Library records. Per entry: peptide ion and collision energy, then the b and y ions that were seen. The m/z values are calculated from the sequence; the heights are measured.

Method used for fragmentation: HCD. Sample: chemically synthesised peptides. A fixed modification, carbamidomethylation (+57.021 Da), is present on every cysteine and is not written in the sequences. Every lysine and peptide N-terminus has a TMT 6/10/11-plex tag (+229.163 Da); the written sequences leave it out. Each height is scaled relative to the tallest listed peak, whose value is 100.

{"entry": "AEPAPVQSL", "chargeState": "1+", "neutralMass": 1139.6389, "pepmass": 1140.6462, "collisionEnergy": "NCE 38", "mass_to_charge": [132.102,219.134,301.207,347.193,430.250,527.303,543.314,598.340,614.351,695.393,711.404,794.461,922.520], "rel": [5,1,47,8,100,43,15,56,2,5,4,12,5], "ann": ["y1","y2","b1","y3","b2","b3","y5","b4","y6","b5","y7","b6","b7"]}

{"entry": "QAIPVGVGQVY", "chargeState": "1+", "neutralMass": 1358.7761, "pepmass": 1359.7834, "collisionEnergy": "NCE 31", "mass_to_charge": [358.229,429.266,542.350,639.403,738.471,795.493,818.441,894.561,931.525,951.582,1079.641,1178.709], "rel": [14,61,100,4,22,18,26,16,4,6,15,12], "ann": ["b1","b2","b3","b4","b5","b6","y8","b7","y9","b8","b9","b10"]}

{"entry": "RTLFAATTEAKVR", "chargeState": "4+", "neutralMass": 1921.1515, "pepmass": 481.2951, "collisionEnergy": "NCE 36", "mass_to_charge": [175.119,193.639,244.163,274.187,300.705,351.745,374.239,386.271,409.758,416.266,445.276,466.790,495.800,517.314,546.324,550.331,552.832,588.351,610.845,646.364,661.885,702.482,718.427,768.951,818.509], "rel": [100,10,12,3,4,39,13,4,13,7,25,18,20,40,10,55,50,56,22,16,20,4,7,4,4], "ann": ["y1","b1++","b2++","y2","b3++","y4++","b4++","b1","b5++","y5++","b6++","y6++","b7++","y7++","b8++","b11+++","y8++","y9++","b9++","b10++","y10++","y4","y11++","y12++","b5"]}

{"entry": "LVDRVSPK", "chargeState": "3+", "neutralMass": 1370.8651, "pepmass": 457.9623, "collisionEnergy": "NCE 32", "mass_to_charge": [237.168,280.684,343.254,357.229,376.276,406.763,408.269,442.323,450.279,465.782,473.328,498.806,515.316,557.350,560.361,659.429], "rel": [30,9,16,39,41,5,78,19,10,4,100,25,17,44,38,20], "ann": ["y2++","y3++","b1","b4++","y1","b5++","y5++","b2","b6++","y6++","y2","b7++","y7++","b3","y3","y4"]}

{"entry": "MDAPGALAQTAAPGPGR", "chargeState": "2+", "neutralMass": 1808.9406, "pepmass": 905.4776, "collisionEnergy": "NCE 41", "mass_to_charge": [175.119,329.193,361.211,386.215,476.238,483.267,547.275,554.305,555.307,625.342,644.328,701.349,726.389,772.386,854.448,885.470,925.485,956.507,1038.569,1084.566,1109.606,1166.628,1185.614,1256.651,1263.680,1334.718,1449.745], "rel": [10,6,17,4,100,26,21,8,1,7,2,11,5,21,3,9,5,6,3,3,2,4,1,1,11,15,2], "ann": ["y1","y3","b1","y4","b2","y5","b3","y6","y12++","y7","b4","b5","y8","b6","y9","b7","y10","b8","y11","b9","y12","y13","b10","b11","y14","y15","y16"]}

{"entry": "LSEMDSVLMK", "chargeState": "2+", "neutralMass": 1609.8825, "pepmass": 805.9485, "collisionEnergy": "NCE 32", "mass_to_charge": [343.254,376.276,430.286,507.316,559.329,620.400,690.369,719.469,805.396,892.428,921.528,991.497,1052.568,1104.581,1181.611,1235.621,1268.643], "rel": [64,75,20,49,45,58,19,14,100,30,25,47,25,43,11,22,43], "ann": ["b1","y1","b2","y2","b3","y3","b4","y4","b5","b6","y6","b7","y7","b8","y8","b9","y9"]}

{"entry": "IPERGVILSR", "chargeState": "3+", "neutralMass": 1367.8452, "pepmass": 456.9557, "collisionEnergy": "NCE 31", "mass_to_charge": [175.119,188.121,244.663,262.151,343.254,363.229,375.235,391.740,400.759,441.274,488.319,497.816,513.806,554.358,569.350,587.388,597.874,644.409], "rel": [70,4,10,15,82,67,50,12,86,23,73,56,100,71,56,18,80,84], "ann": ["y1","y3++","y4++","y2","b1","b4++","y3","b5++","y7++","b6++","y4","b7++","y9++","b8++","b3","y5","b9++","y6"]}

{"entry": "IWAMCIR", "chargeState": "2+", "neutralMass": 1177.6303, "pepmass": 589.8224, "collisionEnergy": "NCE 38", "mass_to_charge": [175.119,288.203,343.254,448.234,529.334,579.274,600.371,650.311,731.411,836.391,891.442], "rel": [69,13,69,6,31,12,73,31,62,100,41], "ann": ["y1","y2","b1","y3","b2","y4","b3","y5","b4","y6","b5"]}

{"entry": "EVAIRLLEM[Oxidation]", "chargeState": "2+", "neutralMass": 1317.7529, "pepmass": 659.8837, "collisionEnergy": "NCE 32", "mass_to_charge": [166.053,295.096,359.213,399.755,408.180,456.297,458.281,512.839,529.318,577.361,642.402,677.365,790.449,798.503,861.486,960.555,1024.672,1153.714], "rel": [12,5,28,17,4,7,13,15,23,100,16,3,3,5,11,15,3,4], "ann": ["y1","y2","b1","b5++","y3","b6++","b2","b7++","b3","b8++","b4","y5","y6","b5","y7","y8","b7","b8"]}

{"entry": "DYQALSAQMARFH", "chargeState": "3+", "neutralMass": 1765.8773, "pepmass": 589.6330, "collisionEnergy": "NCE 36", "mass_to_charge": [156.077,303.145,331.166,345.197,395.195,430.713,459.246,474.229,508.260,530.283,636.319,661.324,707.356,732.877,789.382,806.411,820.440,860.420,907.472,947.452,978.509,1060.536,1131.573], "rel": [26,5,1,7,3,2,6,3,18,20,71,30,100,10,27,2,19,19,7,38,2,3,3], "ann": ["y1","y2","y5++","b1","y6++","y7++","y3","y8++","b2","y4","b3","y5","b4","b11++","y6","b12++","b5","y7","b6","y8","b7","y9","y10"]}

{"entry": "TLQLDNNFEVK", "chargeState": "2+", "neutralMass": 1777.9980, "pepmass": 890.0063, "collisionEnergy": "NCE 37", "mass_to_charge": [331.218,376.276,444.302,475.344,572.361,604.387,685.445,751.455,800.472,865.498,914.514,979.541,1028.557,1094.568,1175.626,1207.652,1304.668,1335.711,1403.737,1448.795], "rel": [83,100,60,62,92,30,25,21,65,14,21,34,27,21,12,15,22,8,7,7], "ann": ["b1","y1","b2","y2","b3","y3","b4","y4","b5","y5","b6","y6","b7","y7","b8","y8","b9","y9","b10","y10"]}

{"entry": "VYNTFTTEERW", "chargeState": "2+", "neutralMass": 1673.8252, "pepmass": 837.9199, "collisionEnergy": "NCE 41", "mass_to_charge": [205.097,329.239,361.198,490.241,492.302,606.345,619.283,707.393,720.331,821.379,854.461,955.509,968.447,1056.556,1069.495,1183.538,1185.599,1314.641,1346.601], "rel": [10,100,49,48,48,62,8,83,9,13,35,16,16,11,11,10,7,13,29], "ann": ["y1","b1","y2","y3","b2","b3","y4","b4","y5","y6","b5","b6","y7","b7","y8","y9","b8","b9","y10"]}